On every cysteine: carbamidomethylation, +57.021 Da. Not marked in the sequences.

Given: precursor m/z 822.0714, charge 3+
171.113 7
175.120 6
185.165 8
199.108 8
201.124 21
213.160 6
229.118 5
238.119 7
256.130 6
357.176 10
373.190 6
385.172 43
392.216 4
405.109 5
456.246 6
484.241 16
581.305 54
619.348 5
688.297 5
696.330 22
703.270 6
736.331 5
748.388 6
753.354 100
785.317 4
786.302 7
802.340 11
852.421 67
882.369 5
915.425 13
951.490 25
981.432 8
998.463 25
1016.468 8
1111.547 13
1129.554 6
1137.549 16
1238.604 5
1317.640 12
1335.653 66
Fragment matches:
175.120: y1 +R
581.305: y5
696.330: y6 +N[Deamidated]
753.354: y7 +G
852.421: y8 +V
951.490: y9 +V
1137.549: y11 +GE
1238.604: y12 +T
1335.653: y13 +P
213.160: b2 +VL
373.190: b3 +C
688.297: b6 +EDA
802.340: b7 +N
915.425: b8 +I
1016.468: b9 +T
1129.554: b10 +L
736.331: y7-NH3
1317.640: y13-H2O
785.317: b7-NH3
998.463: b9-H2O
1111.547: b10-H2O
185.165: a2
171.113: PT-CO internal
199.108: PT internal
201.124: EV-CO internal
229.118: EV internal
238.119: PTG-H2O internal
256.130: PTG internal
385.172: PTGE internal
405.109: CED internal
484.241: PTGEV internal
Matches: {"VLCEDANITLPTGEVVGN[Deamidated]GTTFR": 0.99}
Elemental formula: C105H170N28O38S; Mass error: -1.1 ppm; Share of listed intensity explained: 91%; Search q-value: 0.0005; Neutral mass: 2463.192 Da; Order taken from the database: V1-L2, E4-A6, G13-E14, G19-F22

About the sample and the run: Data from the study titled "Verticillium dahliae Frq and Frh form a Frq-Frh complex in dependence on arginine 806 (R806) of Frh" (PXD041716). The sample comes from Verticillium dahliae JR2. The sample: strain: JR2; material: mycelium; medium: simulated xylem medium; time: 2 days; extract: GFP pull-down eluate. Protein cleavage by trypsin. Instrument: Q Exactive HF. Multiply charged fragments may be listed at their singly charged m/z, since the data were charge-deconvoluted.